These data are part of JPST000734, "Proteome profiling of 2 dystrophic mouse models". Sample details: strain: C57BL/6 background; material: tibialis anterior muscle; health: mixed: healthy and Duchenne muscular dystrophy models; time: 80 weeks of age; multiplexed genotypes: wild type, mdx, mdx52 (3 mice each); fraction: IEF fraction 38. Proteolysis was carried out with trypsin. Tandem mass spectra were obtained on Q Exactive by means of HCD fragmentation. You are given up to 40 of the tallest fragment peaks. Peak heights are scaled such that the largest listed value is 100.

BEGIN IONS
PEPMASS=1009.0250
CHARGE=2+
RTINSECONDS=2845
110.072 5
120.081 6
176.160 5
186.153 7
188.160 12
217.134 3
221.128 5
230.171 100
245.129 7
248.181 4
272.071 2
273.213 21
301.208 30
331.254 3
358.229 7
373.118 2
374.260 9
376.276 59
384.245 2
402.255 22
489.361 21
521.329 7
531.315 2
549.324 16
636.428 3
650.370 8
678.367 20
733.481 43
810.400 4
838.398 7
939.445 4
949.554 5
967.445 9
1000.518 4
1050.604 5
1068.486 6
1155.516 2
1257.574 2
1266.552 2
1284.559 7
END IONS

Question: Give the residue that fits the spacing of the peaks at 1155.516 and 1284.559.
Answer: With a residue mass of 129.043, glutamate (E) matches the gap of 129.043.

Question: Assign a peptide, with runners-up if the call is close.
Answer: [+229.1629]-ATFEC[+57.0215]ETSEPFIK[+229.1629] (prob. 99%)

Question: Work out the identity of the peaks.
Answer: 120.081: imm. F, 217.134: internal-PF-28, 230.171: tag ion, 245.129: internal-PF, 273.213: a1, 301.208: b1, 374.260: a2, 376.276: y1, 384.245: b2-18, 402.255: b2, 489.361: y2, 521.329: a3, 531.315: b3-18, 549.324: b3, 636.428: y3, 650.370: a4, 678.367: b4, 733.481: y4, 810.400: a5, 838.398: b5, 939.445: a6, 949.554: y6, 967.445: b6, 1000.518: parent-17(2+), 1050.604: y7, 1068.486: b7, 1155.516: b8, 1266.552: b9-18, 1284.559: b9

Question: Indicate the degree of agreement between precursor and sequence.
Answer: Calculation gives m/z 1009.0213, hence an error of +3.7 ppm.

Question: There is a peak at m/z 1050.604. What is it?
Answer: That peak, m/z 1050.604, is y7: the last 7 residues (TSEPFIK), charge 1+.